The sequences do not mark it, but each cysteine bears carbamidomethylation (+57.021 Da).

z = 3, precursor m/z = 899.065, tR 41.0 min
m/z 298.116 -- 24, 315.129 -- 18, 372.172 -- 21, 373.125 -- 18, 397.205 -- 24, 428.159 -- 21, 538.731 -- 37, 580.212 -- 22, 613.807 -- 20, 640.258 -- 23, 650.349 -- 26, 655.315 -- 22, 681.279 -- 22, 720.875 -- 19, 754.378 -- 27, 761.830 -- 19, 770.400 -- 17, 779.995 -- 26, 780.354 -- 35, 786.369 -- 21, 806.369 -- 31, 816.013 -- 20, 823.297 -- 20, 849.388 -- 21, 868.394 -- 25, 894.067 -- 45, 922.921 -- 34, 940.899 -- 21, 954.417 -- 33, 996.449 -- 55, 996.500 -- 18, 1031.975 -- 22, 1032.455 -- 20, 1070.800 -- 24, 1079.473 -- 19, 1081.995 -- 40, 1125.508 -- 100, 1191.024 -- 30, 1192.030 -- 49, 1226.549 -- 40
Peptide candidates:
1. ENAMSTAFSHIFQGGYSSGYYSYK 90%
Mods: none; Share of listed intensity explained: 35%; Order not shown by the fragments: E1-N2, T6-H10, I11-Y16, G19-Y21, S22-K24
Marked peaks:
m/z 298.116 -- 24 ?, 315.129 -- 18 b3, 372.172 -- 21 ?, 373.125 -- 18 ?, 397.205 -- 24 y3, 428.159 -- 21 b4-H2O, 538.731 -- 37 b10²⁺, 580.212 -- 22 ?, 613.807 -- 20 ?, 640.258 -- 23 ?, 650.349 -- 26 ?, 655.315 -- 22 ?, 681.279 -- 22 ?, 720.875 -- 19 ?, 754.378 -- 27 ?, 761.830 -- 19 ?, 770.400 -- 17 ?, 779.995 -- 26 ?, 780.354 -- 35 y6, 786.369 -- 21 ?, 806.369 -- 31 ?, 816.013 -- 20 ?, 823.297 -- 20 ?, 849.388 -- 21 y7-H2O, 868.394 -- 25 ?, 894.067 -- 45 ?, 922.921 -- 34 ?, 940.899 -- 21 ?, 954.417 -- 33 y8, 996.449 -- 55 ?, 996.500 -- 18 ?, 1031.975 -- 22 ?, 1032.455 -- 20 ?, 1070.800 -- 24 ?, 1079.473 -- 19 ?, 1081.995 -- 40 y19²⁺, 1125.508 -- 100 y20²⁺, 1191.024 -- 30 y21²⁺, 1192.030 -- 49 ?, 1226.549 -- 40 y22²⁺

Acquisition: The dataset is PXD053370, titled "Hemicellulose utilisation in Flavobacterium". The sample was prepared from Flavobacterium sp. F52. Sample conditions: strain: DSM2064 (UW101); material: whole cells; medium: minimal A medium with xyloglucan. The protease here was trypsin. Mass spectrometer used: Orbitrap Fusion.